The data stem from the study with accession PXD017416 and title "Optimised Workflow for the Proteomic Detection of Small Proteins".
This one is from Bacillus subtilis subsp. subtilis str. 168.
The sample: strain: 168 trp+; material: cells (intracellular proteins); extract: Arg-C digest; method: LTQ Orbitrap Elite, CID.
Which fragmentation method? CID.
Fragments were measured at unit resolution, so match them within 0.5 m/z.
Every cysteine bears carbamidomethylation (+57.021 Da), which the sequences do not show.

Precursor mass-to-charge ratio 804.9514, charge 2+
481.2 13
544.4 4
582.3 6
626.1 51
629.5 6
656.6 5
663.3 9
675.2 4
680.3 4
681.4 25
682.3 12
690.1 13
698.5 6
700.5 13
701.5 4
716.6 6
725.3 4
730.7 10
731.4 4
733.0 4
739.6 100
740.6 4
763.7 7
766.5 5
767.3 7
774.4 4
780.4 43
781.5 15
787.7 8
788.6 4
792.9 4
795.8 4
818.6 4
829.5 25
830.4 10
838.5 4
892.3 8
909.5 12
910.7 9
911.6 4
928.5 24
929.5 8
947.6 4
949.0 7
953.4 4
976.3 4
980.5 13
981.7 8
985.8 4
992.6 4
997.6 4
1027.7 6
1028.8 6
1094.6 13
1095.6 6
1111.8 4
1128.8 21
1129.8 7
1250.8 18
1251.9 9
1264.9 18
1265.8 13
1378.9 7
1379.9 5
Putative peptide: NIPGVTVVEANGINVL (prob. 99%)
Elemental formula: C71H121N19O23
Precursor mass error: -0.0 ppm
Matched intensity: 45%
From protein: Large ribosomal subunit protein uL4 (rplD, P42921)
Position in protein: 169-184
Taxon: Bacillus subtilis
Neutral mass: 1607.888 Da
Specificity: one end was not made by the enzyme
Marked peaks: 700.5 y7, 829.5 y8 +E, 928.5 y9 +V, 1027.7 y10 +V, 1128.8 y11 +T, 481.2 b5, 582.3 b6 +T, 681.4 b7 +V, 780.4 b8 +V, 909.5 b9 +E, 980.5 b10 +A, 1094.6 b11 +N, 1378.9 b14 +GIN, 663.3 b7-H2O, 682.3 b7 M+1, 701.5 y7 M+1, 781.5 b8 M+1, 830.4 y8 M+1, 910.7 b9 M+1, 929.5 y9 M+1, 981.7 b10 M+1, 1095.6 b11 M+1, 1129.8 y11 M+1, 1379.9 b14 M+1